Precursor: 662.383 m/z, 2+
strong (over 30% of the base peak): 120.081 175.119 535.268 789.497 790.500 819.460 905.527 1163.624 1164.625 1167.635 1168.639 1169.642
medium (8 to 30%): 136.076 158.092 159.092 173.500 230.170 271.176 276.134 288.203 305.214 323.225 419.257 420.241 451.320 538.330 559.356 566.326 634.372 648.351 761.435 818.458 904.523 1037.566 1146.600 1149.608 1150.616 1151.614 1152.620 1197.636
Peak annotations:
m/z 120.081: immonium F
m/z 158.092: y1-NH3
m/z 175.119: y1
m/z 271.176: y2-NH3
m/z 276.134: GFA internal
m/z 288.203: y2
m/z 305.214: whole tag
m/z 420.241: b1
m/z 535.268: b2
m/z 648.351: b3
m/z 761.435: b4
m/z 789.497: y7
m/z 818.458: b5
m/z 904.523: y8
Peptide matches:
1. (tmtpro)-DDLLGFALR (prob. 99%)
PTMs: a TMTpro tag on the N-terminus
Formula: C54[13C]7H99N13[15N]2O17
Calculated mass: 1322.7519 Da
Share of listed intensity explained: 33%
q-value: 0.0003
Neutral mass: 1322.751 Da

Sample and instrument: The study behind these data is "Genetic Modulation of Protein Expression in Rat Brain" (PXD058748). Taxon: Rattus norvegicus. Sample conditions: material: whole brain. Protein digestion was performed with trypsin. For these measurements the instrument was Orbitrap Fusion and fragmentation was done by HCD.